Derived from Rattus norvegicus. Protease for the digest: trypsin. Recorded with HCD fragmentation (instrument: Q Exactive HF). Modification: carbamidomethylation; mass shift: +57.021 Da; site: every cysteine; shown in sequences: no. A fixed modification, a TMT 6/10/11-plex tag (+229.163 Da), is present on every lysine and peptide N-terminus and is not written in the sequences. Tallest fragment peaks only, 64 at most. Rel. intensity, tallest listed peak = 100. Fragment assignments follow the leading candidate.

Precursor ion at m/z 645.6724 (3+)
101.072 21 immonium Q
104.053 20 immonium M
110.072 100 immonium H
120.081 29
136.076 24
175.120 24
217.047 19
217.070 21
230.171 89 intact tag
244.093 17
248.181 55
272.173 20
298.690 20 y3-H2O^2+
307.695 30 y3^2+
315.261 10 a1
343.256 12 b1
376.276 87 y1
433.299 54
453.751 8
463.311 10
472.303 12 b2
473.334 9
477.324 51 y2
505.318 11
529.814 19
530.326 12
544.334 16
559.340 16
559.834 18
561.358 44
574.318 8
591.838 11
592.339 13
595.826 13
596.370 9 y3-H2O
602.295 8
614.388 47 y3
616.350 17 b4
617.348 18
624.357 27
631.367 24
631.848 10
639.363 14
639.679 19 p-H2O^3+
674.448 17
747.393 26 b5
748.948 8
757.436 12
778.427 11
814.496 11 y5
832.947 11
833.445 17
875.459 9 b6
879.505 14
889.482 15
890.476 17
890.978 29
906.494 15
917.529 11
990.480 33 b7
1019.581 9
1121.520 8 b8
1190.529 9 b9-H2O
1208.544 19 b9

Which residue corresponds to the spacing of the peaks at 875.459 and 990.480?
The match is asparagine (N) with deamidation: gap 115.021, residue mass 115.027.

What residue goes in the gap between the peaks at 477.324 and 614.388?
Measured gap 137.064 versus residue mass 137.059: a match to histidine (H).

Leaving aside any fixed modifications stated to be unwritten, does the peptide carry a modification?
Yes (deamidation on N7).

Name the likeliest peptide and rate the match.
LESGMQN(deam)MSIHTK 0.85